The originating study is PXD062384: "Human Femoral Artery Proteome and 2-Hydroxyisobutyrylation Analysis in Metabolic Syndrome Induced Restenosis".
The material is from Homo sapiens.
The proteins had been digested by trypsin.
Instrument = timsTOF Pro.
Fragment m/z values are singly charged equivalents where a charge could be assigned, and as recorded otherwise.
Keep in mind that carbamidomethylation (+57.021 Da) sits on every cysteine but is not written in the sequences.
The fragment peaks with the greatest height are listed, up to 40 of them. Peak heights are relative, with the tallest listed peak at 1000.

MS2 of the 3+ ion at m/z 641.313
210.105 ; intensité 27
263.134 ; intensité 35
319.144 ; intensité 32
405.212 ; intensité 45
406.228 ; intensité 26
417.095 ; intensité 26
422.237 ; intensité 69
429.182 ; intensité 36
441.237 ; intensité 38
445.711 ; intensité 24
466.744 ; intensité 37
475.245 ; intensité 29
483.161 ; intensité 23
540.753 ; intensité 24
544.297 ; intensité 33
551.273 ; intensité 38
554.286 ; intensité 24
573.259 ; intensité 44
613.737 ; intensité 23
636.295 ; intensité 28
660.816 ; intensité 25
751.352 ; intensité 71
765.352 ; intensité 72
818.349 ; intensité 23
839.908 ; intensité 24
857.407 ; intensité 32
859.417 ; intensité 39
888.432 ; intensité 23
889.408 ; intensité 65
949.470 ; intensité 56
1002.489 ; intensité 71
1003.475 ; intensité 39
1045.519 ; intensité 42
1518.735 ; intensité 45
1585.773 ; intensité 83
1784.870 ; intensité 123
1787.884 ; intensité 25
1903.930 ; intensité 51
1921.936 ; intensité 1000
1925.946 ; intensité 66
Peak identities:
y3 +QFK	422.237
y4 +E(+21.98)	573.259
y13	1585.773
y14²⁺ +Q	857.407
y15 +A	1784.870
b7	765.352
b15²⁺	888.432
y3-NH3	405.212
prec	1921.936
ID: HAQAVEELTEQLEQFK and a sodium ion in place of a proton (+21.982 Da), position not fixed by the fragments
Estimated confidence: low
Measured neutral mass: 1920.917 Da